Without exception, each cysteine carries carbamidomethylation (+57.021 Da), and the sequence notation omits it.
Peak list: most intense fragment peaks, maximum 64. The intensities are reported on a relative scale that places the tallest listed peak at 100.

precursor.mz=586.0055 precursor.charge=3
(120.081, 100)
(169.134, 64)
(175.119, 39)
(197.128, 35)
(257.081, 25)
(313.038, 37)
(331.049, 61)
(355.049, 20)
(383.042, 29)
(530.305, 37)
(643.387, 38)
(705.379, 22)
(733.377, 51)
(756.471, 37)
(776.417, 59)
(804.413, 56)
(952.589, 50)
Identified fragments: {"y1 +R": 175.12, "y5": 530.31, "y6 +L": 643.39, "y7 +L": 756.47, "y9 +PV": 952.59, "b6": 733.38, "b7 +A": 804.41, "a6": 705.38, "a7": 776.42, "int. PV-CO": 169.13, "int. PV": 197.13, "immonium F": 120.08}
Best hit: RNPFAFAPVLLNVAAR [90%]
Mods: none
Chemical formula: C82H130N24O19
Calculated mass: 1754.9944 Da
Matched intensity: 77%
Bonds covered: 6 of 15
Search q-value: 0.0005
Order taken from the database: R1-F6, P8-V9, N12-A15

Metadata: Sample: Rattus norvegicus. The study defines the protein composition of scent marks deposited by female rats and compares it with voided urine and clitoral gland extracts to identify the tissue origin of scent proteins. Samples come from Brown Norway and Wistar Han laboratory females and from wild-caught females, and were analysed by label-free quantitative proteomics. Digest: trypsin.